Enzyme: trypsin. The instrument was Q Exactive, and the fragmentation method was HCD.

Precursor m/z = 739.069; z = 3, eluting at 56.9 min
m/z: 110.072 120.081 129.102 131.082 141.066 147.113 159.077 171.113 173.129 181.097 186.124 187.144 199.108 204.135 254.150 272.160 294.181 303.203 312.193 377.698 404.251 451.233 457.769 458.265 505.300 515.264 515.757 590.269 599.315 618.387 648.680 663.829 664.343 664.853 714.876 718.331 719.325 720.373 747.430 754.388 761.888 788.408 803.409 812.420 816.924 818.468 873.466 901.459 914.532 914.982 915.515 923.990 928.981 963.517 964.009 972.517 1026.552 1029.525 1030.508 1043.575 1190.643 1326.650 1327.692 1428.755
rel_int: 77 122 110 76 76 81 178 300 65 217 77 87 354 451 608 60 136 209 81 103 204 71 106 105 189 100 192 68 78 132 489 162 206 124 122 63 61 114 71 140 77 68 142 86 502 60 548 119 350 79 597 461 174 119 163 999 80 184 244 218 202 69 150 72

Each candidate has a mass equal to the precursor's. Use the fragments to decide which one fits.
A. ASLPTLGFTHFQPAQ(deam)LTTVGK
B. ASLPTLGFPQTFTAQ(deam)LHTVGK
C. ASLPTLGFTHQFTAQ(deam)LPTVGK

It's A: ASLPTLGFTHFQPAQ(deam)LTTVGK.

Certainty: high, 99%
Fragment matches: 110.072 is immonium H | 120.081 is immonium F | 129.102 is y1-H2O | 131.082 is a2 | 141.066 is b2-H2O | 147.113 is y1 | 159.077 is b2 | 171.113 is internal LG | 181.097 is internal PT-H2O | 186.124 is y2-H2O | 199.108 is internal PT | 204.135 is y2 | 254.150 is b3-H2O | 272.160 is b3 | 294.181 is internal LPT-H2O | 303.203 is y3 | 312.193 is internal LPT | 404.251 is y4 | 458.265 is y9++ | 505.300 is y5 | 618.387 is y6 | 648.680 is y18+++ | 714.876 is y13++ | 747.430 is y7 | 788.408 is y14++ | 816.924 is y15++ | 818.468 is y8 | 873.466 is y16++ | 914.982 is y17-H2O++ | 915.515 is y9 | 923.990 is y17++ | 963.517 is y18-H2O++ | 964.009 is y18-NH3++ | 972.517 is y18++ | 1026.552 is y10-NH3 | 1043.575 is y10 | 1190.643 is y11 | 1327.692 is y12 | 1428.755 is y13